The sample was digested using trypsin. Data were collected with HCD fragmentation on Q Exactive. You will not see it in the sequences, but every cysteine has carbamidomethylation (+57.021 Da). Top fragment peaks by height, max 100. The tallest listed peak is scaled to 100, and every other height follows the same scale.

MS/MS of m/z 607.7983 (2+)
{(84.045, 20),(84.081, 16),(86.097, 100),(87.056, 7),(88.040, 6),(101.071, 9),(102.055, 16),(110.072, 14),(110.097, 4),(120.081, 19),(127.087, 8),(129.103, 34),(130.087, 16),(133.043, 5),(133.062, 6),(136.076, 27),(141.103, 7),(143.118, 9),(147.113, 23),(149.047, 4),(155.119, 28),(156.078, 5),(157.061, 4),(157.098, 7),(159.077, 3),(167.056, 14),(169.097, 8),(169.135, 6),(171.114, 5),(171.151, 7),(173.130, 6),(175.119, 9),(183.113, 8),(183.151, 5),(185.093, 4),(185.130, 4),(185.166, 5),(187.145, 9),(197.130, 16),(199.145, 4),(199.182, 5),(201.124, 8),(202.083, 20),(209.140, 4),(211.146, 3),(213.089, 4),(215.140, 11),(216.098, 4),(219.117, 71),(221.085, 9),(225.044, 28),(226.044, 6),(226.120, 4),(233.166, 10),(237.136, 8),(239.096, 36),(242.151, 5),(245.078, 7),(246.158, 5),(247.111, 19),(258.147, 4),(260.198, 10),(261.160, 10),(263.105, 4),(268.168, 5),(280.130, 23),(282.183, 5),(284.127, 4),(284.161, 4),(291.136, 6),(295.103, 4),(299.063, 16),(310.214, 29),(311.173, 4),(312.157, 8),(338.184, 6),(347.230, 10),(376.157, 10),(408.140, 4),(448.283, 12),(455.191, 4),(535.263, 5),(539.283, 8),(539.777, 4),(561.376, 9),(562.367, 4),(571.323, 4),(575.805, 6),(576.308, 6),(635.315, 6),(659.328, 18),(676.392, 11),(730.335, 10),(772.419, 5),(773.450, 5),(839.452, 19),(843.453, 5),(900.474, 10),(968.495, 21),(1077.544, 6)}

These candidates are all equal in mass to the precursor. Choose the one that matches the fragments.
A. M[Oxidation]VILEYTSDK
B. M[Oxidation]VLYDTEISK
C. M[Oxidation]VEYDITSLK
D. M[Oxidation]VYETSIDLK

Choice C (M[Oxidation]VEYDITSLK). Matching the b and y ions to the spectrum gives 3 for A, 4 for B, 9 for C and 5 for D.

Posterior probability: 90%
Explained peaks: 84.045 imm(E-H2O), 84.081 imm(K-NH3), 86.097 imm(L/I), 88.040 imm(D), 102.055 imm(E), 129.103 y1-H2O, 130.087 y1-NH3, 136.076 imm(Y), 147.113 y1, 183.113 b2-CH4SO, 219.117 a2, 247.111 b2, 260.198 y2, 312.157 b3-CH4SO, 347.230 y3, 376.157 b3, 408.140 EYD internal, 448.283 y4, 575.805 p-CH4SO++, 576.308 p-CH4SO++ isotope, 676.392 y6, 839.452 y7, 968.495 y8